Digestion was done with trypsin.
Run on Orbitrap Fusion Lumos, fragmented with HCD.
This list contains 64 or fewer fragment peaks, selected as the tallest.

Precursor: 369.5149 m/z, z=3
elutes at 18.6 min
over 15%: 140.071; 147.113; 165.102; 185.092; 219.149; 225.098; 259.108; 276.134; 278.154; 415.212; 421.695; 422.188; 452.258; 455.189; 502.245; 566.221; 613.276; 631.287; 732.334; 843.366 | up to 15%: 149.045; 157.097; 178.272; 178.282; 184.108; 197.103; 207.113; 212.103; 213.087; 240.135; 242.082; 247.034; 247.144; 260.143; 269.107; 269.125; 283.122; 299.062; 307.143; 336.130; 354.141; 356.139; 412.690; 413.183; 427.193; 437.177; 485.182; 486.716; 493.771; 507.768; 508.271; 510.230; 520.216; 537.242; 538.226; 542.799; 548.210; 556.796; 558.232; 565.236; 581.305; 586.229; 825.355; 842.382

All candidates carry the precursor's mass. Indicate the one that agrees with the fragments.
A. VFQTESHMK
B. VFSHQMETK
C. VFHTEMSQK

A - VFQTESHMK. Matched b and y ions by option: 7 for A, 2 for B and 2 for C.

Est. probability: 99%
Peak assignments: 147.113 [y1] | 197.103 [int SH-CO] | 219.149 [a2] | 225.098 [int SH] | 247.144 [b2] | 260.143 [y2-H2O] | 269.107 [int HM] | 276.134 [int FQ] | 278.154 [y2] | 307.143 [y5-H2O(2+)] | 336.130 [int ESH-H2O] | 354.141 [int ESH] | 356.139 [int SHM] | 415.212 [y3] | 421.695 [y7-H2O(2+)] | 422.188 [y7-NH3(2+)] | 455.189 [int TESH] | 485.182 [int ESHM] | 502.245 [y4] | 613.276 [y5-H2O] | 631.287 [y5] | 732.334 [y6] | 842.382 [y7-H2O] | 843.366 [y7-NH3]